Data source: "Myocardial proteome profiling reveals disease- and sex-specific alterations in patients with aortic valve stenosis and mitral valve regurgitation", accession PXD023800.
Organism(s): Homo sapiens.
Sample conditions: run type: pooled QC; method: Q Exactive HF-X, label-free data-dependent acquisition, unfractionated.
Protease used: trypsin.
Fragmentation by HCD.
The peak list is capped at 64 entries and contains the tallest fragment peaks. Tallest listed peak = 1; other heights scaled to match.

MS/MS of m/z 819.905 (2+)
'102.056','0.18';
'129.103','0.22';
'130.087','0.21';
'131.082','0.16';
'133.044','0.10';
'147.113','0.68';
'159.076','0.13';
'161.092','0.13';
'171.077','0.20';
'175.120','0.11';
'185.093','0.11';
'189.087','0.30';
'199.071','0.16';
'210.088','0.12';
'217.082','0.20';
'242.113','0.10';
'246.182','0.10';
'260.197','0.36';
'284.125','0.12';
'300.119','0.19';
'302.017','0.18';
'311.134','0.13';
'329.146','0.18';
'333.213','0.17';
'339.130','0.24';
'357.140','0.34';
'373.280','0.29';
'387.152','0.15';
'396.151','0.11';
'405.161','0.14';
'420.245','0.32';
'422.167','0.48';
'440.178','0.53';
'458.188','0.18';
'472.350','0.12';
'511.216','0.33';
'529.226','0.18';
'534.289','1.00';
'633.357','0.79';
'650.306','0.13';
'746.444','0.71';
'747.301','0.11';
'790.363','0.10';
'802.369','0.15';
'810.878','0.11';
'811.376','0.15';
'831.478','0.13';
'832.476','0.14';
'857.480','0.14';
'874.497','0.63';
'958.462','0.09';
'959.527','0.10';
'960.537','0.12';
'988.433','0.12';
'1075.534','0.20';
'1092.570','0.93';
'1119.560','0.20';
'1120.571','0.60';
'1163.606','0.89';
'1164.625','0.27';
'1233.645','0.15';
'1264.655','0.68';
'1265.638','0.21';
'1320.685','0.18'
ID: ESGTTAW[+31.9898]QLVNSSVK [fairly confident]
Elemental formula: C69H111N19O27 | Monoisotopic mass: 1637.7897 Da | Species: Homo sapiens
Assignments:
'102.056','0.18' = a1;
'129.103','0.22' = y1-H2O;
'130.087','0.21' = y1-NH3;
'131.082','0.16' = internal GT-CO;
'133.044','0.10' = ?;
'147.113','0.68' = y1;
'159.076','0.13' = internal GT;
'161.092','0.13' = ?;
'171.077','0.20' = ?;
'175.120','0.11' = ?;
'185.093','0.11' = ?;
'189.087','0.30' = a2;
'199.071','0.16' = b2-H2O;
'210.088','0.12' = ?;
'217.082','0.20' = b2;
'242.113','0.10' = ?;
'246.182','0.10' = y2;
'260.197','0.36' = ?;
'284.125','0.12' = ?;
'300.119','0.19' = ?;
'302.017','0.18' = ?;
'311.134','0.13' = ?;
'329.146','0.18' = ?;
'333.213','0.17' = y3;
'339.130','0.24' = ?;
'357.140','0.34' = b4-H2O;
'373.280','0.29' = ?;
'387.152','0.15' = ?;
'396.151','0.11' = ?;
'405.161','0.14' = ?;
'420.245','0.32' = y4;
'422.167','0.48' = ?;
'440.178','0.53' = ?;
'458.188','0.18' = b5-H2O;
'472.350','0.12' = ?;
'511.216','0.33' = ?;
'529.226','0.18' = b6-H2O;
'534.289','1.00' = y5;
'633.357','0.79' = y6;
'650.306','0.13' = ?;
'746.444','0.71' = y7;
'747.301','0.11' = b7-H2O;
'790.363','0.10' = ?;
'802.369','0.15' = ?;
'810.878','0.11' = ?;
'811.376','0.15' = ?;
'831.478','0.13' = ?;
'832.476','0.14' = ?;
'857.480','0.14' = y8-NH3;
'874.497','0.63' = y8;
'958.462','0.09' = ?;
'959.527','0.10' = ?;
'960.537','0.12' = ?;
'988.433','0.12' = b9-H2O;
'1075.534','0.20' = y9-NH3;
'1092.570','0.93' = y9;
'1119.560','0.20' = ?;
'1120.571','0.60' = ?;
'1163.606','0.89' = y10;
'1164.625','0.27' = ?;
'1233.645','0.15' = ?;
'1264.655','0.68' = y11;
'1265.638','0.21' = ?;
'1320.685','0.18' = ?